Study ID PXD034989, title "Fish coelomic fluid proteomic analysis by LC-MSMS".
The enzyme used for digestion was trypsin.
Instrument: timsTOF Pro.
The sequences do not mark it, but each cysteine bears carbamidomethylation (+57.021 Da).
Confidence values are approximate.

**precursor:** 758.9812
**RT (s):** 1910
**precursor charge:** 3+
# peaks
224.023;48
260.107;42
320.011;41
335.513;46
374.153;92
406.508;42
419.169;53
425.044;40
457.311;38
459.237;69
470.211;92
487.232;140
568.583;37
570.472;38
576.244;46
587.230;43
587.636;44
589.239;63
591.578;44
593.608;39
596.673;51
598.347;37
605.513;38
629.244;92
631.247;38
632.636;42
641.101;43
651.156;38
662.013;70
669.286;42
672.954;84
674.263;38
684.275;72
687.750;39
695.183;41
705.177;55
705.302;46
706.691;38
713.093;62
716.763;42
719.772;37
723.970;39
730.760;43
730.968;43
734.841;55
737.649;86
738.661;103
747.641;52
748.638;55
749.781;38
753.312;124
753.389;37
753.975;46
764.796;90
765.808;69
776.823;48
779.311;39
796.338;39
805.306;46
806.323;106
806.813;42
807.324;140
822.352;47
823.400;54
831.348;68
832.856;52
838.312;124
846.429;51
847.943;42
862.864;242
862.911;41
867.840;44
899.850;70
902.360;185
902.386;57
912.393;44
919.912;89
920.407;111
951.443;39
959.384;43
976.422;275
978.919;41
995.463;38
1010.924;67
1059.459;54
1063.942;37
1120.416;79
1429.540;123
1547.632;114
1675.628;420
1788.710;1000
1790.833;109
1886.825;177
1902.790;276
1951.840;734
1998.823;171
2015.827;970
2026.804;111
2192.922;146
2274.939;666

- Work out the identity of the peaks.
  587.230: y4, 1120.416: y9, 629.244: y10^2 +H, 1429.540: y12 +GD, 764.796: y13^2 +V, 1675.628: y14 +M[Oxidation], 838.312: y14^2, 1788.710: y15 +I, 2015.827: y17 +NI, 260.107: b2 +CV, 374.153: b3 +N, 487.232: b4 +I, 846.429: b7 +IM[Oxidation]V, 806.323: y14-CH4SO^2, 1951.840: y17-CH4SO, 1998.823: y17-NH3, 470.211: b4-NH3, 459.237: a4, 737.649: precursor-CH4SO^3, 753.312: precursor-NH3^3, 2274.939: precursor

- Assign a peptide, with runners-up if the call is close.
  1. CVNIIM[Oxidation]VGDHGM[Oxidation]EEAHCDR [confident, 99%]

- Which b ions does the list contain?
  b2, b3, b4 and b7.

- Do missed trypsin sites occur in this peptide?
  No missed cleavages.

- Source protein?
  Ectonucleotide pyrophosphatase/phosphodiesterase 2 (enpp2, A0A8C7RPN8, Oncorhynchus mykiss), residues 336 to 354; number of other genes with the same peptide: 3.